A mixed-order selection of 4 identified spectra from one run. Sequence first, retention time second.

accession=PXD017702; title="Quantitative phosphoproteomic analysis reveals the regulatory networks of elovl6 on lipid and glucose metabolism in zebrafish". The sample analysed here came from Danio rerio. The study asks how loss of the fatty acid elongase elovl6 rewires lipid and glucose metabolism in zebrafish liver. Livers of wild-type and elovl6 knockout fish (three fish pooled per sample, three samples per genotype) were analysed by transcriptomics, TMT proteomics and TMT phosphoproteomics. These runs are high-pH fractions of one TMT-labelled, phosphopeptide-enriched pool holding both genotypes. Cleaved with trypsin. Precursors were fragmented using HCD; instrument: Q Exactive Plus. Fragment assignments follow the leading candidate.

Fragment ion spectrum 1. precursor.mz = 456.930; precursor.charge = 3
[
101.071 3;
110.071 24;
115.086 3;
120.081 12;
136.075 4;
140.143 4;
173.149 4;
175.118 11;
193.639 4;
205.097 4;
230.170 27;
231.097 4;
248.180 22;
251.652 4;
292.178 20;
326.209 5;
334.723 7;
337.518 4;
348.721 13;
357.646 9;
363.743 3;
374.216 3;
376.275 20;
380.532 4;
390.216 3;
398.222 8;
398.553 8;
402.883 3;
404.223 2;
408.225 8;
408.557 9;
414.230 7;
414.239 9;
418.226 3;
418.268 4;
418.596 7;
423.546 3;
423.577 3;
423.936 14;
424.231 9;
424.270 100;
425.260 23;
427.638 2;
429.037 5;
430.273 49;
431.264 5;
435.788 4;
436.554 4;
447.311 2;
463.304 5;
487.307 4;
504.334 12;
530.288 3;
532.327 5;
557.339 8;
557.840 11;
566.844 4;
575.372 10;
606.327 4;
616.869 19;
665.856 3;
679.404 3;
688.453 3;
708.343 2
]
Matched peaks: 376.275: y1 +K(tmt), 504.334: y2 +Q, 575.372: y3 +A, 688.453: y4 +L, 193.639: b1^2 +(tmt)-R, 487.307: y2-NH3, 292.178: b3-H3PO4^2, 348.721: b4-H3PO4^2, 424.270: parent-H3PO4^3, 101.071: Q immonium, 230.170: intact tag
Interpretation: (tmt)-RQS(ph)LAQK(tmt)
Posterior probability: 0.99
Alternative assignments: none
tR = 16.6 min

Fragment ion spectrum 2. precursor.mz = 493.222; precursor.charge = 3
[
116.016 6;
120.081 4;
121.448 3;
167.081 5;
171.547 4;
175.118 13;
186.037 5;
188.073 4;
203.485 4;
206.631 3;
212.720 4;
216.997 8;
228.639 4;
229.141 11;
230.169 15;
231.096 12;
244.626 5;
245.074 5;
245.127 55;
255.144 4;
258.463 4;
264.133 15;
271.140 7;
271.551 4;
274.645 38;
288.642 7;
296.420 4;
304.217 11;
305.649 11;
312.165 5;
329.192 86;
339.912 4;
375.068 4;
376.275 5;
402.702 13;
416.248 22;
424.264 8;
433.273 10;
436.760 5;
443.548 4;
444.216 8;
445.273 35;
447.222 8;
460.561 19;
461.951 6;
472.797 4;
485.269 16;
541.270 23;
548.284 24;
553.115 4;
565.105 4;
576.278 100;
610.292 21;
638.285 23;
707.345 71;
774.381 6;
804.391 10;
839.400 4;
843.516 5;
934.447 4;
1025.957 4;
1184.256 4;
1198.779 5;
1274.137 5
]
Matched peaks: 175.118: y1 +R, 329.192: y3 +GP, 444.216: y4 +D, 541.270: y5 +P, 271.140: y5^2, 416.248: b1 +(tmt)-W, 576.278: b2 +C(cam), 255.144: y2-NH3, 312.165: y3-NH3, 610.292: y6-H3PO4, 305.649: y6-H3PO4^2, 707.345: y7-H3PO4, 804.391: y8-H3PO4, 402.702: y8-H3PO4^2, 839.400: b5-H3PO4, 548.284: a2, 460.561: parent-H3PO4^3, 230.169: intact tag
Interpretation: (tmt)-WC(cam)PPS(ph)PDGPR
Posterior probability: 0.99
Alternative assignments: none
tR = 31.2 min

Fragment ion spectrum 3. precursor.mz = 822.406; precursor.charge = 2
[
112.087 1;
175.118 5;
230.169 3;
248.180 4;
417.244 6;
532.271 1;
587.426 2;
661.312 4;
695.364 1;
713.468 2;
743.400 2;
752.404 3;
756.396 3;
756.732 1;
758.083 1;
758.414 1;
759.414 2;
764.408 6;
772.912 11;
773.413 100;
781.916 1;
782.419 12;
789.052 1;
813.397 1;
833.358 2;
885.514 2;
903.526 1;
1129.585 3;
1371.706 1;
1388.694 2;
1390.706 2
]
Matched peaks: 175.118: y1 +R, 417.244: y3 +LE, 532.271: y4 +D, 661.312: y5 +E, 833.358: y7 +GD, 587.426: b1 +(tmt)-K(tmt), 713.468: b3-H3PO4, 885.514: b5-H3PO4, 1129.585: b7-H3PO4, 1371.706: b9-H3PO4, 773.413: parent-H3PO4^2, 813.397: parent-H2O^2, 112.087: R-NH3 immonium, 230.169: intact tag
Interpretation: (tmt)-K(tmt)GS(ph)GDEDLER
Posterior probability: 0.99
Alternative assignments: none
tR = 18.1 min

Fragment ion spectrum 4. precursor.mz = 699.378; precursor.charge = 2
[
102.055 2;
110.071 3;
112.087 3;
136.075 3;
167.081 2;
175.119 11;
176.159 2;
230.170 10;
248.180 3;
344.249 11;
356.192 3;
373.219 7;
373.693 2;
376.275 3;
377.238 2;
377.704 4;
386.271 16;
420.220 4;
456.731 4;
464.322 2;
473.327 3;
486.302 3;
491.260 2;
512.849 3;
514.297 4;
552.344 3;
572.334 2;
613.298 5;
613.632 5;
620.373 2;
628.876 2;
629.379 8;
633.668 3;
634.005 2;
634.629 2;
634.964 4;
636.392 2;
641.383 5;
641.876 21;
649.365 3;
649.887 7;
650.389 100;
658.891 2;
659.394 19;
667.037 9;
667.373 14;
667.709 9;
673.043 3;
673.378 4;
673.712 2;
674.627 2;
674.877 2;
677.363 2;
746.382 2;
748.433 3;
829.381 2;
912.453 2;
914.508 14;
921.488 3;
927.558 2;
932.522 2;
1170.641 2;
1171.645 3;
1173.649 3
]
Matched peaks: 175.119: y1 +R, 373.219: y3 +PT, 486.302: y4 +L, 649.365: y5 +Y, 748.433: y6 +V, 386.271: b1 +(tmt)-R, 912.453: b5, 456.731: b5^2, 356.192: y3-NH3, 914.508: y8-H3PO4, 552.344: b3-H3PO4, 927.558: b6-H3PO4, 650.389: parent-H3PO4^2, 112.087: R-NH3 immonium, 136.075: Y immonium, 230.170: intact tag
Interpretation: (tmt)-RPS(ph)VYLPTR
Posterior probability: 0.99
Alternative assignments: none
tR = 27.9 min